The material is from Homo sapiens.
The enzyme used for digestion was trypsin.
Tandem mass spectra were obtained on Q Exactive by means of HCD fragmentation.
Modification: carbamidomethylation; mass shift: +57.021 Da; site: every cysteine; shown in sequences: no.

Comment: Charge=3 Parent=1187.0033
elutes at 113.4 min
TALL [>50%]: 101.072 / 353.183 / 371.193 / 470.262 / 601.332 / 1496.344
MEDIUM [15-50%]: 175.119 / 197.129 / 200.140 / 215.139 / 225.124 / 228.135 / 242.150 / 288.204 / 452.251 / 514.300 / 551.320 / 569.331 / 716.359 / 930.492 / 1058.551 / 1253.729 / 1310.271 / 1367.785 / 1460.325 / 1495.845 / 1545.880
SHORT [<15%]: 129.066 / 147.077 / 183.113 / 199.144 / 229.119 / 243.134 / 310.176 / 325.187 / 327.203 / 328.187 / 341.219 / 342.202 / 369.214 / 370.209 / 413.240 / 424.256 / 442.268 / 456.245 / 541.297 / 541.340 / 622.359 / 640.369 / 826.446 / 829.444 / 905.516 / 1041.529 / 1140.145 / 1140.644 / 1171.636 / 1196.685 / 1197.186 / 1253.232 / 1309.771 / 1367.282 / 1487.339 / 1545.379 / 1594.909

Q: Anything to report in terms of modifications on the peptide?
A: No modification to report.

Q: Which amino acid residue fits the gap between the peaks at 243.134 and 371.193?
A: The gap is 128.059, which matches glutamine (Q), residue mass 128.059.

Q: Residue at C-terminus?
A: R (arginine).

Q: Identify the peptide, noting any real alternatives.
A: {"ELQVVAWDILLNIIERLLQQLQTLDSPELR": "near certain, 99%"}

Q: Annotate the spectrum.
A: y5 601.332, b3-H2O 353.183, b3 371.193, b4 470.262, immonium Q 101.072, y25++ isotope 1496.344, b4-H2O 452.251, y2 288.204, b2-H2O 225.124, y4 514.300, y26++ isotope 1545.880, internal LQ 242.150, y6 716.359, y23++ isotope 1367.785, y25++ 1495.845, a2 215.139, y8 930.492, internal QV 228.135, y1 175.119, y9 1058.551, b5 569.331, y24++ 1460.325, y22++ isotope 1310.271, b5-H2O 551.320, y21++ isotope 1253.729, internal QV-CO 200.140, y19++ isotope 1140.644, b6 640.369, y20++ isotope 1197.186, y26++ 1545.379, b2 243.134, y23++ 1367.282, y7 829.444, y22++ 1309.771, internal LQV 341.219, internal DI 229.119, internal QVV 327.203, y10 1171.636, y20++ 1196.685, a4 442.268, y19++ 1140.145, b6-H2O 622.359, y21++ 1253.232, y15++ 905.516, y9-NH3 1041.529, internal VV 199.144, b7 826.446, internal DIL 342.202, a5 541.340, internal LQQ 370.209, y25-NH3++ 1487.339, y27++ 1594.909